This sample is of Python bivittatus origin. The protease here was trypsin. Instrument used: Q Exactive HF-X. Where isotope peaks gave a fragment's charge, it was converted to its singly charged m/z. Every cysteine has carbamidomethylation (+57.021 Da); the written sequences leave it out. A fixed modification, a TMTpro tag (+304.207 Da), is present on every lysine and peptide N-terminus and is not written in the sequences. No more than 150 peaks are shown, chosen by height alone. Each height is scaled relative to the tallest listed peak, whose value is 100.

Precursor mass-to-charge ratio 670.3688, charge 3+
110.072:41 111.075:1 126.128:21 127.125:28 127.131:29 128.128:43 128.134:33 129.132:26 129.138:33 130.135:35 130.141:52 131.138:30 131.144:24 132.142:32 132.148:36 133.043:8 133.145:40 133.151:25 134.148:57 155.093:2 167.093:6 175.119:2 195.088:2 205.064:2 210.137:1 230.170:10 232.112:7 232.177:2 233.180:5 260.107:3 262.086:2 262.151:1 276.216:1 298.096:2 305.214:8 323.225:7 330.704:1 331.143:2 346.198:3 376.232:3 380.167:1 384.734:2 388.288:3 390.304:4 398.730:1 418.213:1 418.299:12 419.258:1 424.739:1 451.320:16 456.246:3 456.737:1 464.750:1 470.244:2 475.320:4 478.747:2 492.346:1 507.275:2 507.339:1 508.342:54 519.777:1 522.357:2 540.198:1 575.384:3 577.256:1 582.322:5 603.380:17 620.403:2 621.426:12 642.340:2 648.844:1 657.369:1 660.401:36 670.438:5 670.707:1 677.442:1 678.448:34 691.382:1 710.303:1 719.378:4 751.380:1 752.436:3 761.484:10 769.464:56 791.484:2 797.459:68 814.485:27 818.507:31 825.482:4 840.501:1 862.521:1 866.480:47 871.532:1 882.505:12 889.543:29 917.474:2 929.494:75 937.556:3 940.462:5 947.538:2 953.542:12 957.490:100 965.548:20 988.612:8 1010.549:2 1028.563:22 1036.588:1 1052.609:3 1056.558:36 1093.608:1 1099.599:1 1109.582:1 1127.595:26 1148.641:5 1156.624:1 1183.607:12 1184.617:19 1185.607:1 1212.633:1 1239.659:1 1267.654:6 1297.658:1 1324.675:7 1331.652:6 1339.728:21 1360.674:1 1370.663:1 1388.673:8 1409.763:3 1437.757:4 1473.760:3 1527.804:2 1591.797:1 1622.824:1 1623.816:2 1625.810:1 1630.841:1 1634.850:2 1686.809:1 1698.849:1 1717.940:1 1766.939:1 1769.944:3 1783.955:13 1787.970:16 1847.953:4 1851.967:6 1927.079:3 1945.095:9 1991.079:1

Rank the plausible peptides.
IGQGHCVAGM[Oxidation]GLGK
Estimated confidence: 0.99

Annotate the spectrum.
451.320 (y1), 508.342 (y2), 621.426 (y3), 678.448 (y4), 825.482 (y5), 882.505 (y6), 953.542 (y7), 1052.609 (y8), 1212.633 (y9), 1591.797 (y13), 418.299 (b1), 475.320 (b2), 603.380 (b3), 660.401 (b4), 797.459 (b5), 957.490 (b6), 1056.558 (b7), 1127.595 (b8), 1184.617 (b9), 1331.652 (b10), 1388.673 (b11), 751.380 (b12++), 761.484 (y5-CH4SO), 818.507 (y6-CH4SO), 889.543 (y7-CH4SO), 988.612 (y8-CH4SO), 1148.641 (y9-CH4SO), 1527.804 (y13-CH4SO), 940.462 (b6-NH3), 470.244 (b6-H2O++), 519.777 (b7-H2O++), 1109.582 (b8-H2O), 1267.654 (b10-CH4SO), 1324.675 (b11-CH4SO), 1370.663 (b11-H2O), 1437.757 (b12-CH4SO), 390.304 (a1), 575.384 (a3), 769.464 (a5), 929.494 (a6), 1028.563 (a7), 1099.599 (a8), 1156.624 (a9), 1360.674 (a11), 167.093 (internal-GH-CO), 195.088 (internal-GH), 205.064 (internal-GM[Oxidation]), 232.112 (internal-CV-CO), 260.107 (internal-CV), 262.086 (internal-GM[Oxidation]G), 298.096 (internal-HC), 331.143 (internal-CVA), 380.167 (internal-GQGH), 110.072 (immonium H), 133.043 (immonium C(cam)), 305.214 (whole tag), 126.128 (reporter ion), 127.125 (reporter ion), 127.131 (reporter ion), 128.128 (reporter ion), 128.134 (reporter ion), 129.132 (reporter ion), 129.138 (reporter ion), 130.135 (reporter ion), 130.141 (reporter ion), 131.138 (reporter ion), 131.144 (reporter ion), 132.142 (reporter ion), 132.148 (reporter ion), 133.145 (reporter ion), 133.151 (reporter ion), 134.148 (reporter ion), 111.075 (immonium H M+1)

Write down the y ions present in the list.
y1, y2, y3, y4, y5, y6, y7, y8, y9 and y13.